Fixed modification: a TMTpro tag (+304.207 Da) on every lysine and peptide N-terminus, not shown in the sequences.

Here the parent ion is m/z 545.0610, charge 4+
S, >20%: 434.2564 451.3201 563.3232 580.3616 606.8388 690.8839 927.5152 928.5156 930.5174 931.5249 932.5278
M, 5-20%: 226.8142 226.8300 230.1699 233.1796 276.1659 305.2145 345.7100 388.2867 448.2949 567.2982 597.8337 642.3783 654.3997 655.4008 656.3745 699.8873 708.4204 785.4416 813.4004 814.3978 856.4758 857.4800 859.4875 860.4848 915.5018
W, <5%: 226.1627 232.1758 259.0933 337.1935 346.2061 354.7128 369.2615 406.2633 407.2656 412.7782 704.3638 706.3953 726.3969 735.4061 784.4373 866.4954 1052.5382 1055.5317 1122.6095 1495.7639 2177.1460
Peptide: KSADDSVSAQEK (prob. 0.99)
Modifications: only the fixed ones | Calculated monoisotopic mass: 2176.2157 Da | Precursor error: -0.4 ppm | Share of listed intensity explained: 31% | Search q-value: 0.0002 | Order taken from the database: none
Explained peaks: {"y1++": 226.16, "whole tag": 305.21, "y3-H2O++": 345.71, "y3++": 354.71, "b1++": 369.26, "b2++": 412.78, "b3++": 448.29, "y1": 451.32, "b5++": 563.32, "y2": 580.36, "b6-H2O++": 597.83, "b6++": 606.84, "b7++": 656.37, "b8-H2O++": 690.88, "b8++": 699.89, "y3": 708.42, "b9-H2O++": 726.40, "b9++": 735.41, "y5": 866.50}

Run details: The proteins were cleaved with trypsin. These spectra were measured on Orbitrap Fusion Lumos.